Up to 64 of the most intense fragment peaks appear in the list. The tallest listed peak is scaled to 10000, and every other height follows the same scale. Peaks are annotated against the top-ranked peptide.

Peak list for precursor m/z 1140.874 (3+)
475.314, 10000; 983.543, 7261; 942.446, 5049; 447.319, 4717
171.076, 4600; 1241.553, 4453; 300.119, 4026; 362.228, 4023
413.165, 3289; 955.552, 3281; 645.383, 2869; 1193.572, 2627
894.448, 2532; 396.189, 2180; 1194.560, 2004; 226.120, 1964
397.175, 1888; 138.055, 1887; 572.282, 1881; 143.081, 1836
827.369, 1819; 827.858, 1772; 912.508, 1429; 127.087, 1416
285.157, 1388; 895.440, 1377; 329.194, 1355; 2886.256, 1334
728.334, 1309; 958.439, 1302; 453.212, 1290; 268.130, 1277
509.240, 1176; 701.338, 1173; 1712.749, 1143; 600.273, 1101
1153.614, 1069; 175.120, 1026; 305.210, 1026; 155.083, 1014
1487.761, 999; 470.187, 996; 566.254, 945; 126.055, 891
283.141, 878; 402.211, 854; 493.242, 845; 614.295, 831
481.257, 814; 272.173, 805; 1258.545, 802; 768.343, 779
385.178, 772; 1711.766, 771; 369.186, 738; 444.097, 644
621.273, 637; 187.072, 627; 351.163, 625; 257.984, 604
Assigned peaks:
175.12	y1
272.17	y2
329.19	y3
701.34	y7
942.45	y10
1241.55	y13
621.27	y13^2
827.37	y17^2
362.23	b1
475.31	b2
645.38	b4
912.51	b7
983.54	b8
1153.61	b10
447.32	a2
955.55	a8
127.09	internal PG-28
143.08	internal P[+15.9949]G-28
155.08	internal PG
171.08	internal P[+15.9949]G
187.07	internal GE
226.12	internal PQ
268.13	internal GP[+15.9949]P
283.14	internal GPQ
300.12	internal P[+15.9949]GE
396.19	internal P[+15.9949]GPQ
413.17	internal P[+15.9949]P[+15.9949]GE
470.19	internal P[+15.9949]GEP[+15.9949]G
493.24	internal PGAP[+15.9949]GP
600.27	internal P[+15.9949]GPQGF
305.21	whole tag
Best hit: [+304.2054]-GLP[+15.9949]GP[+15.9949]PGAP[+15.9949]GPQGFQGP[+15.9949]P[+15.9949]GEP[+15.9949]GEP[+15.9949]GASGPMGPR - 40%

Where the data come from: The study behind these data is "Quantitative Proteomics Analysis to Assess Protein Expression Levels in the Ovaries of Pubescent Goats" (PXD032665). The sample originates from Capra hircus. Sample conditions: strain: Anhui white goat; material: ovary; itraq mix: prepubertal and pubertal ovaries. enzyme=trypsin. Data acquired on Q Exactive HF.